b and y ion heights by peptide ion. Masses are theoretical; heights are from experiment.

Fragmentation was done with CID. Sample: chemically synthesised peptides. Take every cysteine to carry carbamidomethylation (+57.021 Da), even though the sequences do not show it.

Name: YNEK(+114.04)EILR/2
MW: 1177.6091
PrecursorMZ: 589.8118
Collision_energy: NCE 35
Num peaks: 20
175.119 27 y_1+
278.114 40 b_2+
288.203 69 y_2+
325.151 2 b_4++
386.737 13 y_5++
389.672 31 b_5++
401.287 50 y_3+
407.156 22 b_3+
446.214 10 b_6++
451.259 40 y_6++
502.756 14 b_7++
508.280 72 y_7++
530.330 100 y_4+
649.294 30 b_4+
772.468 66 y_5+
778.337 22 b_5+
891.421 39 b_6+
901.510 88 y_6+
1004.505 44 b_7+
1015.553 11 y_7+

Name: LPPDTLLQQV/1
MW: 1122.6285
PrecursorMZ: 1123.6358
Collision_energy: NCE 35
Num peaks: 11
423.224 5 b_4+
487.287 2 y_4+
524.271 15 b_5+
600.372 2 y_5+
637.356 61 b_6+
701.419 6 y_6+
750.440 76 b_7+
878.498 99 b_8+
913.499 38 y_8+
1006.557 100 b_9+
1010.552 52 y_9+

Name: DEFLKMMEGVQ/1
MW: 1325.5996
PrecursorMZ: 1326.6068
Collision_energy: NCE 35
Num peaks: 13
392.145 4 b_3+
505.229 7 b_4+
633.324 10 b_5+
694.290 2 y_6+
764.365 22 b_6+
822.385 9 y_7+
895.405 19 b_7+
935.469 4 y_8+
1024.448 36 b_8+
1081.469 9 b_9+
1082.537 8 y_9+
1180.538 100 b_10+
1211.580 12 y_10+